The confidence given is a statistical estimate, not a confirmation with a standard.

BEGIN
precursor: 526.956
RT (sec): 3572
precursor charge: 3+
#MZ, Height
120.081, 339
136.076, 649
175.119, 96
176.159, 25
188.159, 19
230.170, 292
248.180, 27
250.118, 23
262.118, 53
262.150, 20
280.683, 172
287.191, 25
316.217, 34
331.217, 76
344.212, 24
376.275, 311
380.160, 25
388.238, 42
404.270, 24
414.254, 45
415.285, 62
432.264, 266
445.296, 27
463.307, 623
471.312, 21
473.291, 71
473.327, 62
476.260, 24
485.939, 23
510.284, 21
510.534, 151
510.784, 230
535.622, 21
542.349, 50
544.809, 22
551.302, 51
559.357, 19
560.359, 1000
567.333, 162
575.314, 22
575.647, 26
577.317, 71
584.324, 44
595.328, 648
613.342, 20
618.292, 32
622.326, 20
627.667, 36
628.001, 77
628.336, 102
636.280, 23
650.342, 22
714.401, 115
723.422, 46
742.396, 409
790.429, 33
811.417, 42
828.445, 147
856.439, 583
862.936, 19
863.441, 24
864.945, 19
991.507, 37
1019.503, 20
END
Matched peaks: y1 (376.275) | y2 (463.307) | y3 (560.359) | y3^2 (280.683) | y4 (723.422) | b1 (331.217) | b2 (432.264) | b3 (595.328) | b4 (742.396) | b5 (856.439) | b6 (1019.503) | y2-H2O (445.296) | y3-H2O (542.349) | b2-H2O (414.254) | b3-H2O (577.317) | a2 (404.270) | a3 (567.333) | a4 (714.401) | a5 (828.445) | a6 (991.507) | internal-FN (262.118) | imm. F (120.081) | imm. Y (136.076) | whole tag (230.170)
ID: [+229.1629]-TTYFNYPSK[+229.1629]
Certainty: 0.99
Monoisotopic mass: 1577.8495 Da; Backbone bonds with an ion: 8 of 8; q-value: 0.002; Residues the ladder does not order: none

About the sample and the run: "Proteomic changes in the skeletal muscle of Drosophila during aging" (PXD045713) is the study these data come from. Sample source (organism): Drosophila melanogaster. Sample conditions: run type: fraction series; strain: w1118; material: thorax (skeletal muscle), male; mixed conditions: age 1 week and 8 weeks; fraction: 5. The proteins had been digested by trypsin. MS/MS on Orbitrap Fusion, fragmentation by HCD.